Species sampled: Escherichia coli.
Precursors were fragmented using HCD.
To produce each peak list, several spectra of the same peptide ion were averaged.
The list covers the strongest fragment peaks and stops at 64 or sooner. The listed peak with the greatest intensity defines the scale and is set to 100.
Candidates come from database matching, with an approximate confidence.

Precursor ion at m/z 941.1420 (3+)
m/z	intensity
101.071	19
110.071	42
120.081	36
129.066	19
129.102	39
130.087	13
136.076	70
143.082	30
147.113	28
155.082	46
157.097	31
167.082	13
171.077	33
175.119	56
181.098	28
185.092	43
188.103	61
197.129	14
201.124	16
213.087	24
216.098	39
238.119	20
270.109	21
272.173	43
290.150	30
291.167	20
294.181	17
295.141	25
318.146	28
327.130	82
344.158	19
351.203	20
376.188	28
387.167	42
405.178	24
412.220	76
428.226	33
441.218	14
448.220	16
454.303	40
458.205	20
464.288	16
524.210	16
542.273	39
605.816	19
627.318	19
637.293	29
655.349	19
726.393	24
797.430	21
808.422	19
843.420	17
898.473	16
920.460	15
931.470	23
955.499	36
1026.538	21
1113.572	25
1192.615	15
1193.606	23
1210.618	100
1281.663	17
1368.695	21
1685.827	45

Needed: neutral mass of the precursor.
Neutral mass: 2820.404 Da; formula: (m/z − 1.00728) × 3.

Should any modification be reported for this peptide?
None.

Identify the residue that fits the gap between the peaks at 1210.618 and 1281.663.
The match is alanine (A): gap 71.045, residue mass 71.037.

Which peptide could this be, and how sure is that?
NTPDGGIPTIGLPGYSAPSAGTAALNHSGK
Reliability: 99%

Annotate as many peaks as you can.
101.071 internal AG-CO | 110.071 imm(H) | 129.066 internal AG | 129.102 y1-H2O | 130.087 y1-NH3 | 136.076 imm(Y) | 143.082 internal AA | 147.113 y1 | 155.082 internal PG | 157.097 internal PS-CO | 167.082 internal PS-H2O | 185.092 internal PS | 188.103 a2 | 213.087 internal PD | 216.098 b2 | 270.109 internal PDG | 291.167 y3 | 295.141 b3-H2O | 318.146 internal PGY | 327.130 internal PDGG | 405.178 internal PGYS | 428.226 y4 | 524.210 b6-H2O | 542.273 y5 | 605.816 y13++ | 637.293 b7-H2O | 655.349 y6 | 726.393 y7 | 797.430 y8 | 843.420 y18++ | 898.473 y9 | 955.499 y10 | 1026.538 y11 | 1113.572 y12 | 1192.615 y13-H2O | 1193.606 y13-NH3 | 1210.618 y13 | 1281.663 y14 | 1368.695 y15 | 1685.827 y18

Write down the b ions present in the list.
b2.

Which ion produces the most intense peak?
Ion: y13. m/z: 1210.618. Corresponds to the last 13 residues (PSAGTAALNHSGK), charge 1+.

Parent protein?
Catecholate siderophore receptor Fiu (fiu, P75780), residues 260 to 289.

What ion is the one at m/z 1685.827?
The ion y18 accounts for m/z 1685.827: the last 18 residues (PGYSAPSAGTAALNHSGK), charge 1+.